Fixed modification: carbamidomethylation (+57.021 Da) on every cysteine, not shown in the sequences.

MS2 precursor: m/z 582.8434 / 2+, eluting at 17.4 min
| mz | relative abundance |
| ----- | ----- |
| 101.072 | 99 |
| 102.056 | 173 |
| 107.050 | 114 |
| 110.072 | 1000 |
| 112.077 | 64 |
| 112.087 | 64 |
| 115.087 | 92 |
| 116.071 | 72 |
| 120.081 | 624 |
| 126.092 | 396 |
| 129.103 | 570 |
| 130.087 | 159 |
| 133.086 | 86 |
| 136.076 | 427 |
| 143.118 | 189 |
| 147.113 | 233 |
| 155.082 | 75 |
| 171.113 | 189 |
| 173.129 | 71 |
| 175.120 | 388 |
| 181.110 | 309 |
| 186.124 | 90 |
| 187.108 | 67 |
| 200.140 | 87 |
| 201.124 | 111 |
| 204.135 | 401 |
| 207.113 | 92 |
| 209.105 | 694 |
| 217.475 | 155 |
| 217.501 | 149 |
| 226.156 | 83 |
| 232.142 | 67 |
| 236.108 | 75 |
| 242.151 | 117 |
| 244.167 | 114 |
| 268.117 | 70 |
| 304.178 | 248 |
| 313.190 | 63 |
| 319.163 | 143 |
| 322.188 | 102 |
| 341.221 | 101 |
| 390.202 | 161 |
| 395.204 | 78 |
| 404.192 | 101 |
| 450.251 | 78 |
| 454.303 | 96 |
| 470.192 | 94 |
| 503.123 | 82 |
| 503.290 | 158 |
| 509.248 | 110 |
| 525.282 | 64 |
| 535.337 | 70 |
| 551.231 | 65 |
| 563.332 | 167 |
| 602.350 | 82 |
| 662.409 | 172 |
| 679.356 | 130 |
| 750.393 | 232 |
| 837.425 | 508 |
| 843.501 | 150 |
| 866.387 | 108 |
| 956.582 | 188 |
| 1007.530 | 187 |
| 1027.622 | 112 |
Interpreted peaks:
ion	m/z
y1+	147.113
y2+	204.135
y3+	319.163
y4+	390.202
y5+	503.290
y6+	602.350
y9+	843.501
y10+	956.582
y11+	1027.622
b2+	209.105
b3+	322.188
b5+	450.251
b6+	563.332
b7+	662.409
y1-H2O+	129.103
y1-NH3+	130.087
y2-H2O+	186.124
y2-NH3+	187.108
b3-H2O+	304.178
a2+	181.110
a6+	535.337
internal-ALG	242.151
internal-ALGA	313.190
internal-GAIV	341.221
Imm-H	110.072
Candidate sequences:
1. HALGAIVIAN(+0.98)GK (prob. 99%)
PTMs: deamidation on N10; Theoretical neutral mass: 1163.6663 Da; Error: +5.1 ppm; Taxon: Zea mays

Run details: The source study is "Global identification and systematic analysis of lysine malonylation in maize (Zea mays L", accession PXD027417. Derived from Zea mays. Recorded for this sample: strain: Qingnong-11; material: young leaves; time: four-leaf stage; setting: greenhouse, 25 °C; extract: anti-malonyllysine antibody enrichment of tryptic peptides. Proteins were cut into peptides with trypsin. Spectra were acquired by HCD fragmentation; the instrument was Q Exactive Plus.